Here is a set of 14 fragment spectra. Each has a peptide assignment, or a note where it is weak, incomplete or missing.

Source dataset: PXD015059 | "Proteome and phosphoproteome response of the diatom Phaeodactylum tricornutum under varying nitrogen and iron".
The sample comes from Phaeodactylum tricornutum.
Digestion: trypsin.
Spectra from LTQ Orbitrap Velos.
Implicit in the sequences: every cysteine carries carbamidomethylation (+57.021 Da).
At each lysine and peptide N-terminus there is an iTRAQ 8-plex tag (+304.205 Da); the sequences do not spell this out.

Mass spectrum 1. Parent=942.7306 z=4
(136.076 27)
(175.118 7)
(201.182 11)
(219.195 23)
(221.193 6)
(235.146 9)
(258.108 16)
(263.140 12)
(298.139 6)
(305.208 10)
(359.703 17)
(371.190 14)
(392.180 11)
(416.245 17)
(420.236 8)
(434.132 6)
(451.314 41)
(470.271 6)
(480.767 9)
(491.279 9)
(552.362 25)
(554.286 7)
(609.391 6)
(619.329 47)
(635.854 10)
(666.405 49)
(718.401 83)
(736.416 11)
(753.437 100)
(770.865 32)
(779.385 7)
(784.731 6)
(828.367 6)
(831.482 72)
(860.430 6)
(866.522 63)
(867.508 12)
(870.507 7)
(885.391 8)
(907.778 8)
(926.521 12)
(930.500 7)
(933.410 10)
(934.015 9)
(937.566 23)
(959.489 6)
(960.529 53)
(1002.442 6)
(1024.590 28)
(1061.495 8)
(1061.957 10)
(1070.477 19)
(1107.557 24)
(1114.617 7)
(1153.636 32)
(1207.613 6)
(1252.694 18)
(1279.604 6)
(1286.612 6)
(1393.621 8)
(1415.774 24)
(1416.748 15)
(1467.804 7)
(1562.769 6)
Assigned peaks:
451.314 y1+
552.362 y2+
666.405 y3+
753.437 y4+
866.522 y5+
937.566 y6+
1024.590 y7+
1153.636 y8+
1252.694 y9+
1415.774 y10+
420.236 b1+
491.279 b2+
619.329 b3+
718.401 b4+
831.482 b5+
960.529 b6+
1107.557 b7+
1279.604 b9+
736.416 y4-NH3+
934.015 y14-H2O++
258.108 QE internal
263.140 VY internal
371.190 IQE internal
392.180 YVE internal
434.132 M(+15.99)DGN internal
136.076 immonium Y
Best match: DAQVLEM(+15.99)DGNFDNIQELVYVESALSNTK with an M+1 precursor
Certainty: very likely
Modified residues: oxidation on M7; Share of listed intensity explained: 69%; Bonds covered: 18 of 27; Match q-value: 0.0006; Order not shown by the fragments: D8-G9, N10-V18

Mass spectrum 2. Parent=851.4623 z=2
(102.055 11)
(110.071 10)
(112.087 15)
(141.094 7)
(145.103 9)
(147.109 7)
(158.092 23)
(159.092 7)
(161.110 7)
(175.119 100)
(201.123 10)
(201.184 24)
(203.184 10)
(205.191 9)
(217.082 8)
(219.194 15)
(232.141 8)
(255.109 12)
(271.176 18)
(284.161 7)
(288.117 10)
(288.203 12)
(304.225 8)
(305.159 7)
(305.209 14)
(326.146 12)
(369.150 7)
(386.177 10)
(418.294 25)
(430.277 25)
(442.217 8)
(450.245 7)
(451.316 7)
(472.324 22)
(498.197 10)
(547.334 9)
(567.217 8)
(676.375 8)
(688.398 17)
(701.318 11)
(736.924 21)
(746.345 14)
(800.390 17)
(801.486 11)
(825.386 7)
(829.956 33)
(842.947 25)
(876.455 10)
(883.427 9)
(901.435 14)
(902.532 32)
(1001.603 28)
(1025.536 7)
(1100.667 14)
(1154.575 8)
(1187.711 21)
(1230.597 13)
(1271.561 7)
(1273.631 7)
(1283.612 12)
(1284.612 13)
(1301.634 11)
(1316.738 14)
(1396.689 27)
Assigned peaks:
175.119 y1+
450.245 y3+
1025.536 y8+
1154.575 y9+
1283.612 y10+
418.294 b1+
547.334 b2+
676.375 b3+
158.092 y1-NH3+
305.159 y2-NH3+
102.055 immonium E
112.087 immonium R-NH3
305.209 whole tag
1284.612 y10+ iso1
Best match: LEEFVTVEQFR with an M+1 precursor
Certainty: near certain
Modified residues: only the fixed ones; Share of listed intensity explained: 28%; Bonds covered: 5 of 10; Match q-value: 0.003; Order not shown by the fragments: F4-E8, Q9-F10

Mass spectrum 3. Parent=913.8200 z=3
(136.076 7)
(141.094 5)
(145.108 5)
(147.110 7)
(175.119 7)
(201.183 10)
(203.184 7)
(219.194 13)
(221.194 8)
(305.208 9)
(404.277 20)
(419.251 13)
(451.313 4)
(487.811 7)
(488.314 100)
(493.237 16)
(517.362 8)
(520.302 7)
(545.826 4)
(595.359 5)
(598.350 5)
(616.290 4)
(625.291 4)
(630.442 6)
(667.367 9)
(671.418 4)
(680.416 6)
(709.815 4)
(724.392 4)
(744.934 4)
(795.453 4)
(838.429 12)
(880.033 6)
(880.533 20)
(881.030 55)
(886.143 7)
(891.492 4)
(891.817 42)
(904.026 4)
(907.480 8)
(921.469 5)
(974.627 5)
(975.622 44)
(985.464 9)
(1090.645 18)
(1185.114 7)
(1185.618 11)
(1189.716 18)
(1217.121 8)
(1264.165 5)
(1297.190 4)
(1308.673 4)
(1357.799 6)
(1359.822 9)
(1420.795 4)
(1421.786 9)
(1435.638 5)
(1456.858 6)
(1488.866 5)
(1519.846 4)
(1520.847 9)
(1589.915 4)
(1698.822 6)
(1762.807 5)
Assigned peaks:
175.119 y1+
404.277 y4++
975.622 y6+
488.314 y6++
1090.645 y7+
545.826 y7++
1189.716 y8+
595.359 y8++
1359.822 y10+
680.416 y10++
1488.866 y11+
744.934 y11++
1589.915 y12+
795.453 y12++
419.251 b1+
520.302 b2+
667.367 b3+
724.392 b4+
838.429 b5+
985.464 b6+
1435.638 b10+
1762.807 b13+
671.418 y10-H2O++
921.469 b6-CH4SO+
1698.822 b13-CH4SO+
891.817 precursor-CH4SO+++
907.480 precursor-NH3+++
136.076 immonium Y
Best match: NTFGNM(+15.99)YTEGIVDPAKVTR with an M+2 precursor
Certainty: near certain
Modified residues: oxidation on M6; Share of listed intensity explained: 56%; Bonds covered: 15 of 18; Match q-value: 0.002; Order not shown by the fragments: P14-A15, K16-T18

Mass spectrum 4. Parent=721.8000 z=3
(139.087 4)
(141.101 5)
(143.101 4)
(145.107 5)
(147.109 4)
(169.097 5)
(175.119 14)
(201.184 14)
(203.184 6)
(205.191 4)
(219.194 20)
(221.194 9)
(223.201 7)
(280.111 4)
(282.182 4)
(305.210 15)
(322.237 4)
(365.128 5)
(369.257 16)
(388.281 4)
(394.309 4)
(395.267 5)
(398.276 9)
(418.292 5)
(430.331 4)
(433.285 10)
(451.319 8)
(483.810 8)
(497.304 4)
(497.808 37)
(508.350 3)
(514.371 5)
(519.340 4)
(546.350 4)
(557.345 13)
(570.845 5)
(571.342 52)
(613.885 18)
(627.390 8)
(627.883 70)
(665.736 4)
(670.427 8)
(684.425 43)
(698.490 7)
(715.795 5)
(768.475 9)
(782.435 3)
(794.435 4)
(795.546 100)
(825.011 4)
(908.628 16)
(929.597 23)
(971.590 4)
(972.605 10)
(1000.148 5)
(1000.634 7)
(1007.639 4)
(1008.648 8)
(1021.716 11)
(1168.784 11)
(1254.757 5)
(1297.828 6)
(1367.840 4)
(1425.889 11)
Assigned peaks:
175.119 y1+
514.371 y4+
698.490 y6+
795.546 y7+
398.276 y7++
908.628 y8+
1021.716 y9+
1168.784 y10+
1297.828 y11+
1425.889 y12+
369.257 b1++
433.285 b2++
497.808 b3++
571.342 b4++
1254.757 b5+
627.883 b5++
1367.840 b6+
684.425 b6++
768.475 b8++
825.011 b9++
929.597 b11-NH3++
715.795 precursor-NH3+++
141.101 PA-CO internal
169.097 PA internal
282.182 IPA internal
395.267 LIPA internal
508.350 PAILI internal
305.210 whole tag
Best match: KQEFLIPAILILR with an M+1 precursor
Certainty: near certain
Modified residues: only the fixed ones; Share of listed intensity explained: 68%; Bonds covered: 10 of 12; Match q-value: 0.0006; Order not shown by the fragments: none

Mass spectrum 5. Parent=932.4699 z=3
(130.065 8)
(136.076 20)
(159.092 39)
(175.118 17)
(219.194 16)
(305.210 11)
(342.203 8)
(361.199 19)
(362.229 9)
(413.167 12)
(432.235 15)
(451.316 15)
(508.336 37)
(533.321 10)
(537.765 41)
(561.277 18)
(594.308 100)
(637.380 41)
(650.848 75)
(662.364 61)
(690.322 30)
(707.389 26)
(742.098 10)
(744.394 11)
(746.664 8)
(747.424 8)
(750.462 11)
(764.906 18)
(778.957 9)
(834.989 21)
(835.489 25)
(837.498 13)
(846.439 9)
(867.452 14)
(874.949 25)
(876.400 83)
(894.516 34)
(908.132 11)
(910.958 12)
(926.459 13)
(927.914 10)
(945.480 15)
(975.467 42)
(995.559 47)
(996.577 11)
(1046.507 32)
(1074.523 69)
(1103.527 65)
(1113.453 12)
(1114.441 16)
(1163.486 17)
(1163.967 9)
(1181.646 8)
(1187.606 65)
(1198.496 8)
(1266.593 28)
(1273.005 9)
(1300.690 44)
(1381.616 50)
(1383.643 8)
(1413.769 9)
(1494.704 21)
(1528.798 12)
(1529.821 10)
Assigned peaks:
175.118 y1+
361.199 y2+
432.235 y3+
561.277 y4+
690.322 y5+
876.400 y6+
975.467 y7+
1046.507 y8+
1103.527 y9+
1266.593 y10+
1381.616 y11+
1494.704 y12+
533.321 b2+
662.364 b3+
945.480 b6+
1074.523 b7+
1187.606 b8+
1300.690 b9+
1413.769 b10+
1528.798 b11+
926.459 precursor-NH3+++
342.203 LLD internal
413.167 EPGE internal
136.076 immonium Y
159.092 immonium W
305.210 whole tag
Best match: DIEPGEELLLDYGAVWEEAWR with an M+1 precursor
Certainty: near certain
Modified residues: only the fixed ones; Share of listed intensity explained: 51%; Bonds covered: 17 of 20; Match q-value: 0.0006; Order not shown by the fragments: D1-I2, P4-E6

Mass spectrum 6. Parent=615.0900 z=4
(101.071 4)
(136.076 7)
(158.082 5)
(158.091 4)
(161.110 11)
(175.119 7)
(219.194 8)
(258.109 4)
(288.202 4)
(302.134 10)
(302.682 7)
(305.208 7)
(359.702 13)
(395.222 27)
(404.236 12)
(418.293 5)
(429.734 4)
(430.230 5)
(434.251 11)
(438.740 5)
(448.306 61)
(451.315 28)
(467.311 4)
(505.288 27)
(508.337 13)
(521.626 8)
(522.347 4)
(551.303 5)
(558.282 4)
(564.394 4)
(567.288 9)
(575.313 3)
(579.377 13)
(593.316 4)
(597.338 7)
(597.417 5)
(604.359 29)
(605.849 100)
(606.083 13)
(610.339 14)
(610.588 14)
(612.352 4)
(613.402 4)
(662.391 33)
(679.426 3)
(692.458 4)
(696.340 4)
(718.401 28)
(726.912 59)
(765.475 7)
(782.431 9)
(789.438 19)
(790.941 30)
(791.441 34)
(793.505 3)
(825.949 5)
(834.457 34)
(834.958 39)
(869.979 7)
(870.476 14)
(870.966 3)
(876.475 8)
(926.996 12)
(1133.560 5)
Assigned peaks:
175.119 y1+
605.849 y10++
404.236 y10+++
662.391 y11++
726.912 y12++
790.941 y13++
834.457 y14++
869.979 y15++
926.996 y16++
434.251 b1+
505.288 b2+
604.359 b3+
718.401 b4+
789.438 b5+
876.475 b6+
1133.560 b8+
158.091 y1-NH3+
597.338 y10-NH3++
782.431 y13-NH3++
825.949 y14-NH3++
610.339 precursor-H2O++++
610.588 precursor-NH3++++
258.109 QE internal
101.071 immonium Q
791.441 y13++ iso1
834.958 y14++ iso1
870.476 y15++ iso1
Best match: EAVNASQELPLQEGLRLER with an M+1 precursor
Certainty: near certain
Modified residues: only the fixed ones; Share of listed intensity explained: 63%; Bonds covered: 10 of 18; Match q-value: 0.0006; Order not shown by the fragments: P10-E18

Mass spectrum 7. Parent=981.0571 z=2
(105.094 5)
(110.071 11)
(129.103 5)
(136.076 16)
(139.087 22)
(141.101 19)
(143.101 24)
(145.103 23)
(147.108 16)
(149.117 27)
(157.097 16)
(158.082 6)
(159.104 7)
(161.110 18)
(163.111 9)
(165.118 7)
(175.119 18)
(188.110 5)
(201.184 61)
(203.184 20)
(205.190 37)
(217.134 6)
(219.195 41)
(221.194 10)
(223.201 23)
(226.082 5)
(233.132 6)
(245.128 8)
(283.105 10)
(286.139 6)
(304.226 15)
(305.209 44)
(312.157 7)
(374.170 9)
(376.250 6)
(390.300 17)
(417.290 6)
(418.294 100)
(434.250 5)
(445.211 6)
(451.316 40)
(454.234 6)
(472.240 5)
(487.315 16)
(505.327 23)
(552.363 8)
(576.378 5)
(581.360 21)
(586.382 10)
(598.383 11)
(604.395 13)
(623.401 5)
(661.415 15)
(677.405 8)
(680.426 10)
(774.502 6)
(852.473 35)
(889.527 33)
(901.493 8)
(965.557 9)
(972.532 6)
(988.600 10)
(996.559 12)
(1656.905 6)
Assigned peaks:
451.316 y1+
598.383 y2+
901.493 y5+
972.532 y6+
418.294 b1+
505.327 b2+
604.395 b3+
661.415 b4+
774.502 b5+
889.527 b6+
988.600 b7+
581.360 y2-NH3+
487.315 b2-H2O+
586.382 b3-H2O+
390.300 a1+
286.139 GLD internal
305.209 whole tag
Best match: ISVGLDVASSEFK with an M+1 precursor
Certainty: near certain
Modified residues: only the fixed ones; Share of listed intensity explained: 37%; Bonds covered: 10 of 12; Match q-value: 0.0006; Order not shown by the fragments: S9-E11

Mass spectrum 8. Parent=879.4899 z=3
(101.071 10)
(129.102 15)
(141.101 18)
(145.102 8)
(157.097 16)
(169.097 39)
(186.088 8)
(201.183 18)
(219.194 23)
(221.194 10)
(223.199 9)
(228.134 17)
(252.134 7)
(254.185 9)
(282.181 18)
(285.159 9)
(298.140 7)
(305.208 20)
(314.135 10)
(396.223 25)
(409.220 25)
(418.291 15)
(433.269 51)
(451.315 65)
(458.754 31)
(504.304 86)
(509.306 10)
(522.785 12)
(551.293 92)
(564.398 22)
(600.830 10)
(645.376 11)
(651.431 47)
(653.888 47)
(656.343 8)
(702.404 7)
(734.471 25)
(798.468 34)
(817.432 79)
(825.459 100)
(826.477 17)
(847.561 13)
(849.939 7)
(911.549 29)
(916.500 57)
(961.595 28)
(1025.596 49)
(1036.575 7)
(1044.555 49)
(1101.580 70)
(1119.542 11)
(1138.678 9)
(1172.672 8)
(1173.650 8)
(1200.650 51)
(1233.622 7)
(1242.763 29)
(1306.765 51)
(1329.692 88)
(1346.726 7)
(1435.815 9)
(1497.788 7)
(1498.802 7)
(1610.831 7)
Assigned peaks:
451.315 y1+
564.398 y2+
651.431 y3+
798.468 y4+
911.549 y5+
1025.596 y6+
1138.678 y7+
1306.765 y9+
653.888 y9++
1435.815 y10+
433.269 b1+
504.304 b2+
702.404 b4+
817.432 b5+
916.500 b6+
1044.555 b7+
1101.580 b8+
1200.650 b9+
1329.692 b10+
1497.788 b12+
734.471 y4-CH4SO+
961.595 y6-CH4SO+
1242.763 y9-CH4SO+
645.376 y9-NH3++
129.102 GV-CO internal
141.101 AP-CO internal
157.097 GV internal
169.097 AP internal
186.088 QG internal
228.134 VQ internal
282.181 PAI internal
298.140 EPA internal
314.135 PTD internal
396.223 PAIN internal
509.306 PAINL internal
656.343 PAINLM(+15.99) internal
101.071 immonium Q
1498.802 b12+ iso1
Best match: QAPTDVQGVEPAINLM(+15.99)SLK with an M+1 precursor
Certainty: near certain
Modified residues: oxidation on M16; Share of listed intensity explained: 71%; Bonds covered: 16 of 18; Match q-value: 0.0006; Order not shown by the fragments: P3-T4, P11-A12

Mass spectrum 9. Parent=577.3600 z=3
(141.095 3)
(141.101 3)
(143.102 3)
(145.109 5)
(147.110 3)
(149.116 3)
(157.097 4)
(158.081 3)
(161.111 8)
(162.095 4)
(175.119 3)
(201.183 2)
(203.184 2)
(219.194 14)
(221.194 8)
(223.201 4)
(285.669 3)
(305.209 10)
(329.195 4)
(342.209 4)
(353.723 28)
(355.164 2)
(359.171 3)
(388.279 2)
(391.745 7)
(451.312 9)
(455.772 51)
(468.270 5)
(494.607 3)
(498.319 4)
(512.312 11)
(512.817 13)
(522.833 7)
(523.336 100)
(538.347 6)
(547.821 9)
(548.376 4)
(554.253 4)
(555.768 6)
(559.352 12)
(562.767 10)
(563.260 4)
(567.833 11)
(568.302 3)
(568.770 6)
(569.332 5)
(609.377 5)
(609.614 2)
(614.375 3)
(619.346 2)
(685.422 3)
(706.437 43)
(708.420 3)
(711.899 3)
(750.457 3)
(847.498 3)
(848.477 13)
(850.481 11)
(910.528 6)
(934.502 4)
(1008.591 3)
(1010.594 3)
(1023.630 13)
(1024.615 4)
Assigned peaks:
451.312 y1+
538.347 y2+
609.377 y3+
706.437 y4+
353.723 y4++
285.669 b2++
342.209 b3++
391.745 b4++
910.528 b5+
455.772 b5++
1023.630 b6+
512.312 b6++
305.209 whole tag
512.817 b6++ iso1
Best match: HQIVQIPASK with an M+1 precursor
Certainty: near certain
Modified residues: only the fixed ones; Share of listed intensity explained: 39%; Bonds covered: 8 of 9; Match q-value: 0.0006; Order not shown by the fragments: H1-Q2

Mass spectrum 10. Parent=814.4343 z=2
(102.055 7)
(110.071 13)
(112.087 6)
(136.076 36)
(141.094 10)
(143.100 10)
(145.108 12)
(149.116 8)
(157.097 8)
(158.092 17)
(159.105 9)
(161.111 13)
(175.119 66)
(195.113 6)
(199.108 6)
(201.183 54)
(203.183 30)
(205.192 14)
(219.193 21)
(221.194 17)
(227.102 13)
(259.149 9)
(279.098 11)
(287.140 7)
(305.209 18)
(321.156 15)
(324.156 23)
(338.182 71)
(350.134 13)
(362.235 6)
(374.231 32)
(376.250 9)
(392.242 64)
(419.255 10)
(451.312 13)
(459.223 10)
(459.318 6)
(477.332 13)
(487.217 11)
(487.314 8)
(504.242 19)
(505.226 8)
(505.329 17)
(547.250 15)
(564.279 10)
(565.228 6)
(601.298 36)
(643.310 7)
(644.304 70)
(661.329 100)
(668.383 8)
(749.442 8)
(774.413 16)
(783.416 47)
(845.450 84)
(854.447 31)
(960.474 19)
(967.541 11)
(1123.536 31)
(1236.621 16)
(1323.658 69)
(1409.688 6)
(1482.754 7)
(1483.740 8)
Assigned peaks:
175.119 y1+
338.182 y2+
564.279 y4+
661.329 y5+
774.413 y6+
845.450 y7+
960.474 y8+
1123.536 y9+
1236.621 y10+
392.242 b1+
505.329 b2+
668.383 b3+
783.416 b4+
854.447 b5+
967.541 b6+
158.092 y1-NH3+
321.156 y2-NH3+
547.250 y4-NH3+
643.310 y5-H2O+
644.304 y5-NH3+
487.314 b2-H2O+
477.332 a2+
195.113 PP internal
199.108 PE-CO internal
227.102 PE internal
279.098 YD internal
324.156 PPE internal
350.134 YDA internal
487.217 PPEY internal
102.055 immonium E
112.087 immonium R-NH3
136.076 immonium Y
Best match: SIYDALPPEYR
Certainty: near certain
Modified residues: only the fixed ones; Precursor mass error: -1.2 ppm; Share of listed intensity explained: 63%; Bonds covered: 9 of 10; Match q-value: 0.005; Order not shown by the fragments: P8-E9

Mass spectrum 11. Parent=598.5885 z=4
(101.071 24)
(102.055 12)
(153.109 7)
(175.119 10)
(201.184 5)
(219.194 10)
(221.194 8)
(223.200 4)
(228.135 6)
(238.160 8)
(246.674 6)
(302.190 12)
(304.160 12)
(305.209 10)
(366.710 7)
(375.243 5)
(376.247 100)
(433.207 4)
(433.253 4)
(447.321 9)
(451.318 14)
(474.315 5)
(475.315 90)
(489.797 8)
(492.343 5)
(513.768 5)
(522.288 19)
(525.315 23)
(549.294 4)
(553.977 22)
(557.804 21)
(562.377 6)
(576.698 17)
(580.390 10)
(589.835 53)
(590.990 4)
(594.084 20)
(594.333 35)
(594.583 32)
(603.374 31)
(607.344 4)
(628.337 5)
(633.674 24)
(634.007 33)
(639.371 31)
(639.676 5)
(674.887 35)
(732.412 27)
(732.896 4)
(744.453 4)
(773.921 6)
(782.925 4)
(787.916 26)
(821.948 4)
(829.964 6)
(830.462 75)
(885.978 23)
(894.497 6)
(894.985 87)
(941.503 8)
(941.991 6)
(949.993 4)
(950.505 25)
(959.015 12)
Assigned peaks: no ion series assigned
Best match: no confident match

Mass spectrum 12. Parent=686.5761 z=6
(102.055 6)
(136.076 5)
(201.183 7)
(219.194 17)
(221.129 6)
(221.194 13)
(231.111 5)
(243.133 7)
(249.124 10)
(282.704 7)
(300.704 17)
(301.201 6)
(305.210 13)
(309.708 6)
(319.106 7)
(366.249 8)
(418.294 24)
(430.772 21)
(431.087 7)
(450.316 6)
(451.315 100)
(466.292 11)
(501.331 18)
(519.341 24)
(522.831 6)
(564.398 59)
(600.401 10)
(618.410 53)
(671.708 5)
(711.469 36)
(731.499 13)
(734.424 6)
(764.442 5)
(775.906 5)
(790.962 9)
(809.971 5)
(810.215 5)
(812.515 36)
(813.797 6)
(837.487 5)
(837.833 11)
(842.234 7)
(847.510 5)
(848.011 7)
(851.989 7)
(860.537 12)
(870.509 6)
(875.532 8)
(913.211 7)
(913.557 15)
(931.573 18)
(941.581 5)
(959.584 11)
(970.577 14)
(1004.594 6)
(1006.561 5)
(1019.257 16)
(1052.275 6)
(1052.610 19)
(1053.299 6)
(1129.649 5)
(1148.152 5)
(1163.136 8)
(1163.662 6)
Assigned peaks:
451.315 y1+
564.398 y2+
282.704 y2++
711.469 y3+
812.515 y4+
959.584 y5+
418.294 b1+
519.341 b2+
618.410 b3+
731.499 b4+
860.537 b5+
931.573 b6+
837.833 b14+++
875.532 b15+++
1019.257 b20+++
1052.275 b21+++
941.581 y5-H2O+
501.331 b2-H2O+
600.401 b3-H2O+
913.557 b6-H2O+
221.129 FT-CO internal
231.111 FT-H2O internal
243.133 LE internal
249.124 FT internal
319.106 GGGM(+15.99) internal
102.055 immonium E
305.210 whole tag
1052.610 b21+++ iso1
Best match: ITVLEALLDKCDKVIIGGGM(+15.99)VFTFLK with an M+1 precursor
Certainty: near certain
Modified residues: oxidation on M20; Share of listed intensity explained: 67%; Bonds covered: 14 of 25; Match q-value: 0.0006; Order not shown by the fragments: L7-V14, I16-M20

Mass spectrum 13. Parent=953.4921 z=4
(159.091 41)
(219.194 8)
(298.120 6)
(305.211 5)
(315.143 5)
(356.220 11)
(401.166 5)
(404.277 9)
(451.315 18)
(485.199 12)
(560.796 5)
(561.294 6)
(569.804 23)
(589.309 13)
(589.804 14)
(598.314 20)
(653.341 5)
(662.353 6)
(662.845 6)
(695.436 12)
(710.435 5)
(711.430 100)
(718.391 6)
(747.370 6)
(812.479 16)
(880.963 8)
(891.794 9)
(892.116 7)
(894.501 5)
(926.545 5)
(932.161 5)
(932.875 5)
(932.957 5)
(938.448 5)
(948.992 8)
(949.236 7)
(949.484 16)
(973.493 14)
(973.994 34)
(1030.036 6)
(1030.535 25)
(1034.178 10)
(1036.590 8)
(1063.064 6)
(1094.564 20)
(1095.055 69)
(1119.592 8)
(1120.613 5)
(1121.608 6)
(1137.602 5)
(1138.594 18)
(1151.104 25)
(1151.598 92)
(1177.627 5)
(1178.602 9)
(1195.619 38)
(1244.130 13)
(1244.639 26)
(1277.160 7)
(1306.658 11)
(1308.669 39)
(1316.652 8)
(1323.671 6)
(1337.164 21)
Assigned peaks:
451.315 y1+
711.430 y3+
356.220 y3++
812.479 y4+
1138.594 y7+
569.804 y7++
1195.619 y8+
598.314 y8++
1323.671 y9+
662.353 y9++
404.277 b1+
718.391 b10++
880.963 b13++
973.994 b15++
1030.535 b16++
1095.055 b17++
1151.598 b18++
1244.639 b19++
1308.669 b20++
1337.164 b21++
1120.613 y7-H2O+
560.796 y7-H2O++
561.294 y7-NH3++
1177.627 y8-H2O+
1178.602 y8-NH3+
589.309 y8-H2O++
589.804 y8-NH3++
1306.658 y9-NH3+
653.341 y9-H2O++
948.992 precursor-H2O++++
949.236 precursor-NH3++++
315.143 WQ internal
159.091 immonium W
305.211 whole tag
949.484 precursor-NH3++++ iso1
1121.608 y7-H2O+ iso1
Best match: VQVVM(+15.99)N(+0.98)TEGRPLDADIELWQGPDNTPYK
Certainty: toss-up
Runners-up: VQ(+0.98)VVM(+15.99)NTEGRPLDADIELWQGPDNTPYK (long shot)

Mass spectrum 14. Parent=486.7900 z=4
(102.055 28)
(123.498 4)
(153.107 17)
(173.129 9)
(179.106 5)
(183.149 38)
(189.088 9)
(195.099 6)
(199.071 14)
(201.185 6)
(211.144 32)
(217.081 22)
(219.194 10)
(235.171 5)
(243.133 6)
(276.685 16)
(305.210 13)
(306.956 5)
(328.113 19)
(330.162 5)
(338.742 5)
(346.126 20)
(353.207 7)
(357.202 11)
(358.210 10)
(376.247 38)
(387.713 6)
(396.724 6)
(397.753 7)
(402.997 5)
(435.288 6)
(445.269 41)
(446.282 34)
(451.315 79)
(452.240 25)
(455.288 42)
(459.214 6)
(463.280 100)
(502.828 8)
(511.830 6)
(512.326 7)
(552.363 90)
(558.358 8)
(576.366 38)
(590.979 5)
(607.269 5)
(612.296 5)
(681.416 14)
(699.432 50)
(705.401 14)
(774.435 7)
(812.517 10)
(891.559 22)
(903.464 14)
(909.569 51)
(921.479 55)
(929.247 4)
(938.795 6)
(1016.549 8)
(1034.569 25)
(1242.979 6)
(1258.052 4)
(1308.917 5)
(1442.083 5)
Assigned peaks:
451.315 y1+
552.363 y2+
276.685 y2++
699.432 y3+
812.517 y4+
909.569 y5+
455.288 y5++
511.830 y6++
376.247 b1+
463.280 b2+
576.366 b3+
705.401 b4+
921.479 b6+
1034.569 b7+
681.416 y3-H2O+
397.753 y4-H2O++
891.559 y5-H2O+
446.282 y5-H2O++
502.828 y6-H2O++
445.269 b2-H2O+
558.358 b3-H2O+
774.435 b5-H2O+
903.464 b6-H2O+
1016.549 b7-H2O+
435.288 a2+
183.149 IP-CO internal
189.088 ES-CO internal
199.071 ES-H2O internal
211.144 IP internal
217.081 ES internal
243.133 IE internal
328.113 ESE-H2O internal
330.162 SIE internal
346.126 ESE internal
358.210 PLF internal
102.055 immonium E
305.210 whole tag
Best match: ASIESEIPLFTK with an M+1 precursor
Certainty: near certain
Modified residues: only the fixed ones; Share of listed intensity explained: 84%; Bonds covered: 10 of 11; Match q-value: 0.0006; Order not shown by the fragments: S5-E6